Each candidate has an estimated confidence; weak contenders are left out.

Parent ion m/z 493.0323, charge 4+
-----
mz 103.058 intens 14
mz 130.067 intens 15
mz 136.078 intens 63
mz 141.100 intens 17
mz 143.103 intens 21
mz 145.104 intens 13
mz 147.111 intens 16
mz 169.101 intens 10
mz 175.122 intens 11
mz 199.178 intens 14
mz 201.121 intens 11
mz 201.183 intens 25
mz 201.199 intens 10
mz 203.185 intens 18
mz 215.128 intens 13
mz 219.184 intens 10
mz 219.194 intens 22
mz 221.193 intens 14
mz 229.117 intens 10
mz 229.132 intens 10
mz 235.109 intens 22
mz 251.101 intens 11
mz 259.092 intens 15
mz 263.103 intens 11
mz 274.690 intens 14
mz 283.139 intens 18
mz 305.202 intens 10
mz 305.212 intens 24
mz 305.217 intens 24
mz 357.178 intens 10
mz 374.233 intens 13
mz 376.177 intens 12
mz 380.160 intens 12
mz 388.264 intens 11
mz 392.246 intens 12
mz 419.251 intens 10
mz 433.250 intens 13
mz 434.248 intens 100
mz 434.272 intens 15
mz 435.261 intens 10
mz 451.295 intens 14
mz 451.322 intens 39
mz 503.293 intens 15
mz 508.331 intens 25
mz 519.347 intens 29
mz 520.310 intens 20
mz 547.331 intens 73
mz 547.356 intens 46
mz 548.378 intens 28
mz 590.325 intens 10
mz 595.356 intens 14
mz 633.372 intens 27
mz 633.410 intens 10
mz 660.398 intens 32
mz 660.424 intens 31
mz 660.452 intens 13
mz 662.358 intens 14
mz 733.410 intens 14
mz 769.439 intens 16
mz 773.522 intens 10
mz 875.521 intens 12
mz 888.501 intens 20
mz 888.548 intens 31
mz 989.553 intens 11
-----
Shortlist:
1. [iTRAQ8plex]-SQLLENVFADPK[iTRAQ8plex]: 0.90
Modifications: an iTRAQ 8-plex tag on the N-terminus and an iTRAQ 8-plex tag on K12
Error: -7.1 ppm
Share of listed intensity explained: 13%
Cleavages seen: 6 of 11
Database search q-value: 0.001
Order taken from the database: L3-E5, V7-D10
Fragment matches:
y2^2+	274.69
cleaved tag	305.22
b1	392.25
y1	451.32
b2	520.31
y2	548.38
b5	875.52
b6	989.55

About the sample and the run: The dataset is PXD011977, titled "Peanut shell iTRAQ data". Biological source: Arachis hypogaea. Sample details: run type: fraction series; material: shell; extract: high-pH reversed-phase peptide fraction; itraq channels: mixed treatment conditions. Digest: trypsin. MS used: TripleTOF 5600.